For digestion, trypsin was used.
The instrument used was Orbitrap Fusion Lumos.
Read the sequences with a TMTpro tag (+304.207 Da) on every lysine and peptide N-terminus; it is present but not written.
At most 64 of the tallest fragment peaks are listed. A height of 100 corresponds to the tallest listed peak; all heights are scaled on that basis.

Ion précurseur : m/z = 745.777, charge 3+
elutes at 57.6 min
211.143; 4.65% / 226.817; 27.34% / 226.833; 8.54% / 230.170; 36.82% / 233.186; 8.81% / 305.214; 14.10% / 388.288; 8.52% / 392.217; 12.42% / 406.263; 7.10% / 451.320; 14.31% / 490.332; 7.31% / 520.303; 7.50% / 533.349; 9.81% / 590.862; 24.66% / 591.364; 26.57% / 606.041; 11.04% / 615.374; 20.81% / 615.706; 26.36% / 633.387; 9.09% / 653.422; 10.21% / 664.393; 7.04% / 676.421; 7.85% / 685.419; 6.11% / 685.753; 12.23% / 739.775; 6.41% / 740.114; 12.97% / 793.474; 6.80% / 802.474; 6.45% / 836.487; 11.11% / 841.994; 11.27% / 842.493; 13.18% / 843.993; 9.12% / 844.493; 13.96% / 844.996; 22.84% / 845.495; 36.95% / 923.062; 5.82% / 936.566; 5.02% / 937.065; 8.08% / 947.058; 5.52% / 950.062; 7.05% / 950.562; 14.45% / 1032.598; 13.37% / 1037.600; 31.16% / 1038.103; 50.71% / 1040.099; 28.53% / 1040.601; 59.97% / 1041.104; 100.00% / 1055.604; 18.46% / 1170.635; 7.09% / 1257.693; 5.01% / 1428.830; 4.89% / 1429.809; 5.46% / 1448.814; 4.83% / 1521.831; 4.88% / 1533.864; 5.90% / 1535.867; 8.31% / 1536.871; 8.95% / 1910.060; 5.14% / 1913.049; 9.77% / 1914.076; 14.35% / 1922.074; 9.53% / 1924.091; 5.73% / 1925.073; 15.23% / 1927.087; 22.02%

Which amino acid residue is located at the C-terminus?
Tyrosine, written Y.

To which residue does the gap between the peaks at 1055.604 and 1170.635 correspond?
A residue mass of 115.027, that of aspartate (D), matches the observed gap of 115.031.

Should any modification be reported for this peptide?
No, none to report.

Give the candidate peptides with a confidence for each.
#1 TNIKDSSGKPLY - 99%

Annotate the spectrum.
m/z 392.217: y3+
m/z 1055.604: y7+
m/z 1170.635: y8+
m/z 406.263: b1+
m/z 520.303: b2+
m/z 633.387: b3+
m/z 533.349: b4++
m/z 590.862: b5++
m/z 950.562: y6-H2O+
m/z 1037.600: y7-H2O+
m/z 615.374: b3-H2O+
m/z 739.775: precursor-H2O+++
m/z 305.214: cleaved tag
m/z 591.364: b5++ isotope
m/z 740.114: precursor-H2O+++ isotope

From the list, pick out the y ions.
y3, y7 and y8.

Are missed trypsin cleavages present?
1 missed, following K4.

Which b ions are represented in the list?
b1, b2, b3, b4 and b5.